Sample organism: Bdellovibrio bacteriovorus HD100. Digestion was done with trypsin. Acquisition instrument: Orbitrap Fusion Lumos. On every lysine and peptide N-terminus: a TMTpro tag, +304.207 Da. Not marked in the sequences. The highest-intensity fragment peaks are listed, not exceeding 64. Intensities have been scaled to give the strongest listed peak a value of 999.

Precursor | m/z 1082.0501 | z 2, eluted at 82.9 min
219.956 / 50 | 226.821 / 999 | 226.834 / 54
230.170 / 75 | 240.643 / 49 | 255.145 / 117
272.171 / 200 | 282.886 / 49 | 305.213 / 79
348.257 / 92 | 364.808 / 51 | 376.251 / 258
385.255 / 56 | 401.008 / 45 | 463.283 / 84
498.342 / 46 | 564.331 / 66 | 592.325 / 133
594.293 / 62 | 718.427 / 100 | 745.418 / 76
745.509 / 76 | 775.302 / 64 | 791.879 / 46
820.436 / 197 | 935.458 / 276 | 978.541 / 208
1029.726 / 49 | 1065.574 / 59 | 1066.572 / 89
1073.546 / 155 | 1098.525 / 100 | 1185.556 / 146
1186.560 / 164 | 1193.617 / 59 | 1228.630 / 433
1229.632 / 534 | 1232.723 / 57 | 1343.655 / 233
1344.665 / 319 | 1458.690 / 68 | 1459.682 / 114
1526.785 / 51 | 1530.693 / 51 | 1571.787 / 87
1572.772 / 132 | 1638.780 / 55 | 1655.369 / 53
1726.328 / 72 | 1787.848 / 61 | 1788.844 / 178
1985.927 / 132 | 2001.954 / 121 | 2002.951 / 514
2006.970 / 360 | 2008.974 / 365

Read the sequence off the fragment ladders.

Precursor record: m/z 1082.0501 | charge 2+ | neutral mass 2162.086 Da.

With water plus a proton (19.018) as the starting point, the y ladder from the C-terminus reads:
y2 272.171: +253.153 = possibly P + R
y3 385.255: +113.084 = L/I
y4 498.342: +113.087 = L/I
y6 718.427: +220.085 = possibly G + Y
y8 978.541: +260.114 = possibly L/I + M(+15.99), or P + Y
y9 1065.574: +87.033 = S
y10 1228.630: +163.056 = Y
y11 1343.655: +115.025 = D
y12 1458.690: +115.035 = D
y? 1787.848: +329.158 = an unread stretch
From the end of the y ladder to the whole peptide (MH+): 375.24 = A with the terminal +304.21

Here is the b series, read from the N-terminus and starting from a proton (1.007):
b1 376.251: +375.244 = A with the terminal +304.21
b2 463.283: +87.032 = S
b3 592.325: +129.042 = E
b5 820.436: +228.111 = possibly D + L/I, or E + V, or M + P
b6 935.458: +115.022 = D
b7 1098.525: +163.067 = Y
b8 1185.556: +87.031 = S

Across the two ladders, b 592.325 to the complement of y 1458.690: 113.09 = L/I

Sequence with mass gaps: ASELDDYS(260.114 Da)(220.085 Da)LL(253.153 Da). Leu and Ile weigh the same, so both are written L.

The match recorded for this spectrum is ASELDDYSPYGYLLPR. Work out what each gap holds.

PY weighs 260.116, for the gap of 260.114.
GY weighs 220.085, for the gap of 220.085.
PR weighs 253.154, for the gap of 253.153.
Peptide mass: 2162.086 Da (calculated).

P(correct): 99%
Assignments:
mz,ion
255.145,y2-NH3
272.171,y2
305.213,whole tag
348.257,a1
376.251,b1
385.255,y3
463.283,b2
498.342,y4
564.331,a3
592.325,b3
594.293,int(PYGYL)
718.427,y6
820.436,b5
935.458,b6
978.541,y8
1065.574,y9
1073.546,prec-NH3^2
1098.525,b7
1185.556,b8
1186.560,b8 isotope
1228.630,y10
1229.632,y10 isotope
1343.655,y11
1344.665,y11 isotope
1458.690,y12
1459.682,y12 isotope
1787.848,y15